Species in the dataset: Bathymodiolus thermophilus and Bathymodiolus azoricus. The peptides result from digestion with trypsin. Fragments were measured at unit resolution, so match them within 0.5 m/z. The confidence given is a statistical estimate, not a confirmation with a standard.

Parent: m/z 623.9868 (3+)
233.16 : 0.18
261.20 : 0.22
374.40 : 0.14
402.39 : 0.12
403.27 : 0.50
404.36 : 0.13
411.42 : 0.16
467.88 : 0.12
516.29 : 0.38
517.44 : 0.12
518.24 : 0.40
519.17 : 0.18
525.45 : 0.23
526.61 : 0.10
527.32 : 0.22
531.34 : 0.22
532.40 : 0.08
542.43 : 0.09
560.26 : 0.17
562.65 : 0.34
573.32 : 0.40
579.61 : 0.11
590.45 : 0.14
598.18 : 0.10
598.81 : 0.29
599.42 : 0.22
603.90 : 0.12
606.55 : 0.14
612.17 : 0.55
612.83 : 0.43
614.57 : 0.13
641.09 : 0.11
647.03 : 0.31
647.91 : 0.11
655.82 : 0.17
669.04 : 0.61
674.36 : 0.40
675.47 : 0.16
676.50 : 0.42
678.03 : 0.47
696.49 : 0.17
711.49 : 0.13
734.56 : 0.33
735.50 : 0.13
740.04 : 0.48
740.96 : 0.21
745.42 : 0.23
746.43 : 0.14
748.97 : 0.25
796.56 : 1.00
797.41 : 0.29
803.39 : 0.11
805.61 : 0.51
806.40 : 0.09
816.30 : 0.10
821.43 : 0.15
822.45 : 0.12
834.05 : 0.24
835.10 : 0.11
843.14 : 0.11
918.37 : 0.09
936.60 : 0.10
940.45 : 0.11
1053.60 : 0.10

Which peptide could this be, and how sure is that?
FLLSVDNFLM(ox)TGINNR
Posterior probability: 99%
Lower-ranked matches: none in contention

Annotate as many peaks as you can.
y3 = 403.27 | y4 = 516.29 | y5 = 573.32 | y6 = 674.36 | y7 = 821.43 | y7(2+) = 411.42 | y8(2+) = 467.88 | y11(2+) = 655.82 | y13(2+) = 748.97 | y14(2+) = 805.61 | b2 = 261.20 | b3 = 374.40 | b5 = 560.26 | b8 = 936.60 | b9(2+) = 525.45 | b12(2+) = 678.03 | b13(2+) = 734.56 | y7-H2O = 803.39 | b12-H2O(2+) = 669.04 | a2 = 233.16 | y3 M+1 = 404.36 | y4 M+1 = 517.44

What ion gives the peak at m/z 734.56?
At m/z 734.56: b13(2+), corresponding to the first 13 residues (FLLSVDNFLMTGI), charge 2+.

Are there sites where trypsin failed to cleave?
None.

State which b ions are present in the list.
b2, b3, b5, b8, b9, b12 and b13.

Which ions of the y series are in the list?
y3, y4, y5, y6, y7, y8, y11, y13 and y14.